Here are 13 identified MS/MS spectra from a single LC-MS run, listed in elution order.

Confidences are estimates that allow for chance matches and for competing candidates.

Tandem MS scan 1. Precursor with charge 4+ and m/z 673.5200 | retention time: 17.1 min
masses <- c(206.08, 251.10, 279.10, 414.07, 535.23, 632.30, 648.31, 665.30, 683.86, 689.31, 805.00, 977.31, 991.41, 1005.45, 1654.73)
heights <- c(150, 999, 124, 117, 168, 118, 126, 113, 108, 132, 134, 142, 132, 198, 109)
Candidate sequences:
1) DYYMHC[+57.0215]DNNTDEKDQNLNNC[+57.0215]K, good, 90%
Annotated peaks: a(2) at 251.10, b(2) at 279.10, y(4) at 535.23, y(5) at 648.31, y(11) 2+ at 689.31, y(19) 3+ at 805.00, y(16) 2+ at 991.41, y(8) at 1005.45

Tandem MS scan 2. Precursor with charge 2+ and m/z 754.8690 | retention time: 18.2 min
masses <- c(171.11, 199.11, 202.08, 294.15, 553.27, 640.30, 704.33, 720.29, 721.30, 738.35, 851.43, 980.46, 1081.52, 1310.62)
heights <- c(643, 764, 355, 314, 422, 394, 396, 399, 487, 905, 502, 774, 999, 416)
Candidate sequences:
1) TPTQTEIGQENYK, firm, 99%
Annotated peaks: a(2) at 171.11, b(2) at 199.11, y(4) at 553.27, b(6)-H2O at 640.30, y(12) 2+ at 704.33, y(6)-NH3 at 721.30, y(6) at 738.35, y(7) at 851.43, y(8) at 980.46, y(9) at 1081.52, y(11) at 1310.62

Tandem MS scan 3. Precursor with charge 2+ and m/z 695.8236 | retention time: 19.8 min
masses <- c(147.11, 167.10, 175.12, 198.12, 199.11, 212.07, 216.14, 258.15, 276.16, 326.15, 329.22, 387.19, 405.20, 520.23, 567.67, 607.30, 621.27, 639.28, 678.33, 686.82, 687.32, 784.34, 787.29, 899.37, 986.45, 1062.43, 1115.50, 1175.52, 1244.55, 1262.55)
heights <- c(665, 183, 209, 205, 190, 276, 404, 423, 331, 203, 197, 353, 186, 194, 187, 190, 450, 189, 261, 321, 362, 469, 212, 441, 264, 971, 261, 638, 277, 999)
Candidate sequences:
1) KSIYDYTDEEK, firm, 99%
Annotated peaks: y(1) at 147.11, b(2)-H2O at 198.12, b(2)-NH3 at 199.11, b(2) at 216.14, y(2)-H2O at 258.15, y(2) at 276.16, b(3) at 329.22, y(3)-H2O at 387.19, y(3) at 405.20, y(4) at 520.23, y(5) at 621.27, parent-H2O 2+ at 686.82, parent-NH3 2+ at 687.32, y(6) at 784.34, y(7) at 899.37, b(8) at 986.45, y(8) at 1062.43, b(9) at 1115.50, y(9) at 1175.52, b(10) at 1244.55, y(10) at 1262.55

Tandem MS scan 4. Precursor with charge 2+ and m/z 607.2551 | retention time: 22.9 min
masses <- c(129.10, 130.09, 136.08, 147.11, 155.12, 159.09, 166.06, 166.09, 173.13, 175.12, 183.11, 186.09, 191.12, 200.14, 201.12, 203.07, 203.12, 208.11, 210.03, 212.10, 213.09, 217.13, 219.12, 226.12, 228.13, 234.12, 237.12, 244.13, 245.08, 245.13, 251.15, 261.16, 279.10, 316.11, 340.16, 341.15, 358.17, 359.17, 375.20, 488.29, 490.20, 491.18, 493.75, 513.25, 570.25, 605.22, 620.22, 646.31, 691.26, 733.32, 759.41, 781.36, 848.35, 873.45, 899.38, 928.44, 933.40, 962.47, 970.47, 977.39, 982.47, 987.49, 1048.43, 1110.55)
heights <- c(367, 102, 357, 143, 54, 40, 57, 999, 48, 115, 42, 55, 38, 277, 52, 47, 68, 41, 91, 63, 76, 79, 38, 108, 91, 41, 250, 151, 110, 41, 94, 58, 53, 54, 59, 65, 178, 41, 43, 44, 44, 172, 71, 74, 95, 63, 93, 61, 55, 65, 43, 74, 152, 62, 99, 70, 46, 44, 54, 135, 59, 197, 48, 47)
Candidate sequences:
1) DKNPDYDEAF, firm, 99%
Annotated peaks: imm. Y at 136.08, y(1) at 166.09, internal-NP at 212.10, internal-PD at 213.09, b(2)-H2O at 226.12, y(2) at 237.12, b(2) at 244.13, internal-DE at 245.08, internal-DY at 279.10, internal-DEA at 316.11, b(3)-H2O at 340.16, b(3)-NH3 at 341.15, b(3) at 358.17, internal-NPDY at 490.20, internal-PDYD at 491.18, b(5) at 570.25, internal-PDYDE at 620.22, internal-PDYDEA at 691.26, b(6) at 733.32, b(7) at 848.35, b(8) at 977.39, b(9) at 1048.43

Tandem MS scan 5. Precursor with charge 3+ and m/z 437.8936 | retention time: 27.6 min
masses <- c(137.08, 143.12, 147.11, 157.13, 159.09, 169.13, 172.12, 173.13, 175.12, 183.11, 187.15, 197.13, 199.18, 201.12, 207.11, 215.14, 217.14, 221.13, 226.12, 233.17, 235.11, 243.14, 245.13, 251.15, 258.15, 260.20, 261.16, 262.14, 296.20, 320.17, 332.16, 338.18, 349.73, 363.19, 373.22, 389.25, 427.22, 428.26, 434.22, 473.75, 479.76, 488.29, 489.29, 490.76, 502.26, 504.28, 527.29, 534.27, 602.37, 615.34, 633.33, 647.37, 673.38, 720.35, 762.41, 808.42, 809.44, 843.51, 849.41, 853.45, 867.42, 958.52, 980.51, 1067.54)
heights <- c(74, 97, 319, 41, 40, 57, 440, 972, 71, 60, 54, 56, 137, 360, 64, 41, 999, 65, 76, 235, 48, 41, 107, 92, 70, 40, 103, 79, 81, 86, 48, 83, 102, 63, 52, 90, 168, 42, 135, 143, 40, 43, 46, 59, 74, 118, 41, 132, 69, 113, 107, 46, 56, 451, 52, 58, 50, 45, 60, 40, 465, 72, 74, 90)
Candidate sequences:
1) MISLFSEDNKK, firm, 99%
Annotated peaks: y(1) at 147.11, a(2) at 217.14, b(2) at 245.13, b(3) at 332.16, y(3) at 389.25, y(7) 2+ at 434.22, y(8) 2+ at 490.76, y(4) at 504.28, y(9) 2+ at 534.27, y(5) at 633.33, y(6) at 720.35, y(7)-H2O at 849.41, y(7) at 867.42, y(8) at 980.51, y(9) at 1067.54

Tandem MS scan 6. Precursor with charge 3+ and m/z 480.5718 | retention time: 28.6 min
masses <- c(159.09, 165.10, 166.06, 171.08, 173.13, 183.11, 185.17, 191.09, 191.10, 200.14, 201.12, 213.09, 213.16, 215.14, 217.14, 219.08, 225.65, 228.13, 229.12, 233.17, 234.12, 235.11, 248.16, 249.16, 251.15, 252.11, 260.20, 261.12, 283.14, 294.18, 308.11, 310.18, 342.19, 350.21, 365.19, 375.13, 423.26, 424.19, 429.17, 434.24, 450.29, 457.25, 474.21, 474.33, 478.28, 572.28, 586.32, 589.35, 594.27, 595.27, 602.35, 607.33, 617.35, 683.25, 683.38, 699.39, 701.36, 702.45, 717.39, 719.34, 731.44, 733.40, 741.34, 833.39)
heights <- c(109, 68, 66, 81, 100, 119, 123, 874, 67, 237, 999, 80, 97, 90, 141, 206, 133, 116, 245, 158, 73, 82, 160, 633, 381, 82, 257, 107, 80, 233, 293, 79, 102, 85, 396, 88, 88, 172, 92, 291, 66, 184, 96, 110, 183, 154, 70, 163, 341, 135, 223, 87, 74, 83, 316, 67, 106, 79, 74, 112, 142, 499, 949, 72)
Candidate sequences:
1) LHNIENFDYFK, good, 90%
Annotated peaks: b(2) at 251.15, y(2) at 294.18, b(3) at 365.19, a(4) at 450.29, y(3) at 457.25, b(4) at 478.28, y(4) at 572.28, b(5) at 607.33, y(5) at 719.34, y(6) at 833.39

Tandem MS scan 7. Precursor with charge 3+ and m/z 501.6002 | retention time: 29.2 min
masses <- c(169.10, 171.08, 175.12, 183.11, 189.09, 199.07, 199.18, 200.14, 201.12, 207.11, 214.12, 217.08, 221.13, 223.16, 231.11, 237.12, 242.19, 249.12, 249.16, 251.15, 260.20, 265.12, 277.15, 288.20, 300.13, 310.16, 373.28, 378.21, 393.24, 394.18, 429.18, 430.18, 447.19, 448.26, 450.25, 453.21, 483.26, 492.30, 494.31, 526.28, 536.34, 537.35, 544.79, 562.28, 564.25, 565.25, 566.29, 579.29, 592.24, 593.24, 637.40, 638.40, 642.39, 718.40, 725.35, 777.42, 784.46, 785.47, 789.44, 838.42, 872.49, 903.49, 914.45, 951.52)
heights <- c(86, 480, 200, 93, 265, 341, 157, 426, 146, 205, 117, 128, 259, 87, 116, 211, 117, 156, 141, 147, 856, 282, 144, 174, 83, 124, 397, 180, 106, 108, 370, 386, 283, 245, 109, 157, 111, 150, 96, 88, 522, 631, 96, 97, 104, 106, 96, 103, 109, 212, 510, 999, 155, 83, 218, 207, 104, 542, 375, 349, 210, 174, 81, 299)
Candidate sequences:
1) VSDIHLLYNC[+57.0215]IR, good, 90%
Annotated peaks: b(2)-H2O at 169.10, y(1) at 175.12, y(2) at 288.20, y(8) 2+ at 544.79, y(4) at 562.28, y(5) at 725.35, y(6) at 838.42, y(7) at 951.52

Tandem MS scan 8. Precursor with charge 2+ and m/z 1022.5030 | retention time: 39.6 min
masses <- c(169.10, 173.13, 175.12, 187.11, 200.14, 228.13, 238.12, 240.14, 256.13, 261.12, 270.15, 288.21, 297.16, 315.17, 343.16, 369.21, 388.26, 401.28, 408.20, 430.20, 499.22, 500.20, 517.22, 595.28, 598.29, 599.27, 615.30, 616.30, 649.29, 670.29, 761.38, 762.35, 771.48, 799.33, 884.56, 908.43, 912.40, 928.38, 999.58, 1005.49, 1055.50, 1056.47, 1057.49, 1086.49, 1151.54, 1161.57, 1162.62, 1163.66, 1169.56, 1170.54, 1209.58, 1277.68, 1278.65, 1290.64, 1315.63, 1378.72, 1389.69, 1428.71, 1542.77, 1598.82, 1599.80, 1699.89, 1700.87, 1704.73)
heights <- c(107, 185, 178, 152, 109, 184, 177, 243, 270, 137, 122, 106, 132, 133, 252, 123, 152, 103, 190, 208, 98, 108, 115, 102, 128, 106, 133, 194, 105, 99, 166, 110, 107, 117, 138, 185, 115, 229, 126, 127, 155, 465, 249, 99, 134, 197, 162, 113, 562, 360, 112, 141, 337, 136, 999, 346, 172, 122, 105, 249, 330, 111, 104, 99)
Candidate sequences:
1) VSSLNDLPYFFDEEKIQ, good, 90%
Annotated peaks: b(2)-H2O at 169.10, b(2) at 187.11, b(3)-H2O at 256.13, internal-SLN-H2O at 297.16, internal-SLN at 315.17, internal-LND at 343.16, b(4)-H2O at 369.21, y(3) at 388.26, internal-SLND at 430.20, b(6)-H2O at 598.29, b(6)-NH3 at 599.27, b(6) at 616.30, internal-PYFFD at 670.29, y(6) at 761.38, internal-PYFFDE at 799.33, y(7) at 908.43, y(8) at 1055.50, y(10) at 1315.63, y(11) at 1428.71

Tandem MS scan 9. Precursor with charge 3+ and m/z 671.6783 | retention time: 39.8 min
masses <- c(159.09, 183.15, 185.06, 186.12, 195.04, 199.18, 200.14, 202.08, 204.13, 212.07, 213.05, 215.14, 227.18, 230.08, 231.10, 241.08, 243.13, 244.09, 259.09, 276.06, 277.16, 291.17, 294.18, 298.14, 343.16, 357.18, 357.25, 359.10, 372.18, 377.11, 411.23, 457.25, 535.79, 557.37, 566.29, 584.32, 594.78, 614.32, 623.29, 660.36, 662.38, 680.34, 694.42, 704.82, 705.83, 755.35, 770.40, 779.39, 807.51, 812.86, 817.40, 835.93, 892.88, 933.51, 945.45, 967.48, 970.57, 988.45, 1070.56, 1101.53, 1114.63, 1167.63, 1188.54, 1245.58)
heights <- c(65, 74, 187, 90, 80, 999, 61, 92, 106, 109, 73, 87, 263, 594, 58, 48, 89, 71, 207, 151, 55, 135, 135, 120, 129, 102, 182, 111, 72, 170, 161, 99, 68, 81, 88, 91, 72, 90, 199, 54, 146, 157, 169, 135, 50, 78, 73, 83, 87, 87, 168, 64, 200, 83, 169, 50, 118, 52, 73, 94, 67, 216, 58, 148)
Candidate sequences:
1) DNLIENFPHSYIIYFK, firm, 99%
Annotated peaks: a(2) at 202.08, b(2)-H2O at 212.07, b(2)-NH3 at 213.05, b(2) at 230.08, y(2)-NH3 at 277.16, y(2) at 294.18, b(3) at 343.16, internal-IEN at 357.18, y(3) at 457.25, y(8) 2+ at 535.79, y(9) 2+ at 584.32, y(12) 2+ at 779.39, y(13) 2+ at 835.93, y(7) at 933.51, y(8) at 1070.56, y(9) at 1167.63
Probable co-eluting peptide: IIC[+57.0215]DTYGGWGAHGGGAFSGK, charge 3, m/z 670.98; its peaks: y(2) at 204.13, b(2) at 227.18, y(3) at 291.17, y(8) at 680.34, y(9) at 817.40, y(14) at 1245.58

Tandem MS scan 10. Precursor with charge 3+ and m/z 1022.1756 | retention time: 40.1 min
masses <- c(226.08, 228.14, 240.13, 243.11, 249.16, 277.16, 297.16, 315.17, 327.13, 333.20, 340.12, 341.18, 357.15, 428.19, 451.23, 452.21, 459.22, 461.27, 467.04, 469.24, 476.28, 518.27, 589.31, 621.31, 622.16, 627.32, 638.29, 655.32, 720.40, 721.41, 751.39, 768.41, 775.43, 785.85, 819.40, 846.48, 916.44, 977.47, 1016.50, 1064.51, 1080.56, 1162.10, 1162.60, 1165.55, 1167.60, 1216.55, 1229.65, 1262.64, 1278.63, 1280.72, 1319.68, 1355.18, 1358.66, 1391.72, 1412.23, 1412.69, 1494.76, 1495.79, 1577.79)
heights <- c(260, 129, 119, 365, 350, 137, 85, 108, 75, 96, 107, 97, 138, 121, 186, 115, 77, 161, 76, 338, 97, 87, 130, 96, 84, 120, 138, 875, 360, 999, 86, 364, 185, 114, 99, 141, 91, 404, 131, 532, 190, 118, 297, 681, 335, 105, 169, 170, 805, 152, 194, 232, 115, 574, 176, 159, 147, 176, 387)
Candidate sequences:
1) NQNANSIFQESSHIDVLSSFASNINSIK, good, 90%
Annotated peaks: b(2)-NH3 at 226.08, b(2) at 243.11, b(3)-NH3 at 340.12, b(3) at 357.15, b(4) at 428.19, y(4) at 461.27, y(7) at 775.43, b(14) 2+ at 785.85, y(8) at 846.48, parent-NH3 3+ at 1016.50, y(10) at 1080.56, y(21) 2+ at 1162.10, y(21) 2+ isotope at 1162.60, y(11) at 1167.60, b(11)-NH3 at 1216.55, y(14) at 1494.76

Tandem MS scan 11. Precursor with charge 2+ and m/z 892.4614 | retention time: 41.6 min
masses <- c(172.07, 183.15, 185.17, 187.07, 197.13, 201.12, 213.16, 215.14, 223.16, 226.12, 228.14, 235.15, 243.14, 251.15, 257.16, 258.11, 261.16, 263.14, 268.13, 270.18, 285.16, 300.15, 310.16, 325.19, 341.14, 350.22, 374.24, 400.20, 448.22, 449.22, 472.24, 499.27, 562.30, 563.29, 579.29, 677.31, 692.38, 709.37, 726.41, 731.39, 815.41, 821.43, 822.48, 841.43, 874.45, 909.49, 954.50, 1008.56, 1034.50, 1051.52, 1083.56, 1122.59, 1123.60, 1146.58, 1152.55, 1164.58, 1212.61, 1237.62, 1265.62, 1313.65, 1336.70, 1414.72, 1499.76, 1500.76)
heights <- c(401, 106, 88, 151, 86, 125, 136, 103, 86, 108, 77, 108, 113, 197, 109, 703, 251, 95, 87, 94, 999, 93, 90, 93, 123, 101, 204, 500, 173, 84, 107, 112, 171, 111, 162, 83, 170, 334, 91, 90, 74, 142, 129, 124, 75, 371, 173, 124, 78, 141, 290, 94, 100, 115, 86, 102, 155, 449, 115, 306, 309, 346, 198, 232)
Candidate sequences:
1) NGLYVDNVSIFGMLNK, firm, 99%
Annotated peaks: b(2) at 172.07, a(3) at 257.16, y(2) at 261.16, b(3)-NH3 at 268.13, b(3) at 285.16, y(3) at 374.24, b(4) at 448.22, y(5) at 562.30, y(6) at 709.37, y(8) at 909.49, y(9) at 1008.56, y(10) at 1122.59, y(10) isotope at 1123.60, y(11) at 1237.62, y(12) at 1336.70, y(13) at 1499.76, y(13) isotope at 1500.76

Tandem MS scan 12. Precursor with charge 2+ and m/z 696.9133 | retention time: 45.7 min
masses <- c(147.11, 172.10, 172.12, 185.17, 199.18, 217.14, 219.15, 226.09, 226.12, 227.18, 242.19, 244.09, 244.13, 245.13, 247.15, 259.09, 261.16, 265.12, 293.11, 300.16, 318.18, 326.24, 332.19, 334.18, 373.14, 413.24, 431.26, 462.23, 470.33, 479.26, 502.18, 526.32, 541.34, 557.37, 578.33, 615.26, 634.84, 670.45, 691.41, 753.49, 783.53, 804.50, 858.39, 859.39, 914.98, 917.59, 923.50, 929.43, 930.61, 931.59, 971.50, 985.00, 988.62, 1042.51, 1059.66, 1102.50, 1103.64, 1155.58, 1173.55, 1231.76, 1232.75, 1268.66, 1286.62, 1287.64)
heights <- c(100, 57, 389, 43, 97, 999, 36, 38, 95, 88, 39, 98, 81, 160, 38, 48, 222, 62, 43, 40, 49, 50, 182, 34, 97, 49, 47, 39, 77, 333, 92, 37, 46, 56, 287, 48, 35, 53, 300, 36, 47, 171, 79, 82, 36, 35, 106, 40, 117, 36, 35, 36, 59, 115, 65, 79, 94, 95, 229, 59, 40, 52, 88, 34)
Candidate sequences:
1) GLYEFLLSPIIK, good, 90%
Annotated peaks: y(1) at 147.11, y(2)-H2O at 242.19, b(3) at 334.18, y(4) at 470.33, y(5) at 557.37, y(6) at 670.45, y(7) at 783.53, b(8) at 923.50, y(8) at 930.61, y(9) at 1059.66
Probable co-eluting peptide: MINEEELKDAIILVFANK, charge 3, m/z 697.38; its peaks: b(2) at 245.13, y(2) at 261.16, y(3) at 332.19, y(4) at 479.26, y(5) at 578.33, y(6) at 691.41, y(7) at 804.50, b(7) at 859.39, y(8) at 917.59, y(9) at 988.62, b(10) at 1173.55

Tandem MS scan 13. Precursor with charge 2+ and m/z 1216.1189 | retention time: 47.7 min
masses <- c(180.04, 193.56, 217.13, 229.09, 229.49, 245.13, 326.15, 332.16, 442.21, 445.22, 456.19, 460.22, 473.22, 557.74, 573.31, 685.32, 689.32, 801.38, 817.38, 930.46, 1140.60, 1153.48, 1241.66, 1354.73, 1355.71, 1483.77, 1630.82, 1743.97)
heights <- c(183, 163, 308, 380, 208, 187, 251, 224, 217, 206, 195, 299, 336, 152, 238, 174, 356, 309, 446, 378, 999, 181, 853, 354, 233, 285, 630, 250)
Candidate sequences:
1) NNPFSQIFEITPIIQSYYEK, firm, 99%
Annotated peaks: internal-PF-CO at 217.13, b(2) at 229.09, internal-PF at 245.13, b(3) at 326.15, internal-PFS at 332.16, a(4) at 445.22, b(4)-NH3 at 456.19, internal-PFSQ at 460.22, b(4) at 473.22, internal-PFSQI at 573.31, y(5) at 689.32, b(7) at 801.38, y(6) at 817.38, y(7) at 930.46, y(9) at 1140.60, y(10) at 1241.66, y(11) at 1354.73, y(12) at 1483.77, y(13) at 1630.82

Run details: Biotin labelling (50 µM); streptavidin bead enrichment; SP3 tryptic digestion; nanoLC on HSS-T3 C18 with a 40-min gradient; Orbitrap Exploris 480 positive-mode DDA Top10; label-free quantification in MaxQuant; three technical replicates. Conditions of this sample: organism: Plasmodium falciparum; strain: NF54; extract: streptavidin pull-down of biotinylated proteins; method: nanoLC-MS/MS Orbitrap Exploris 480 DDA positive mode. Protease: trypsin. Spectra were acquired by HCD fragmentation.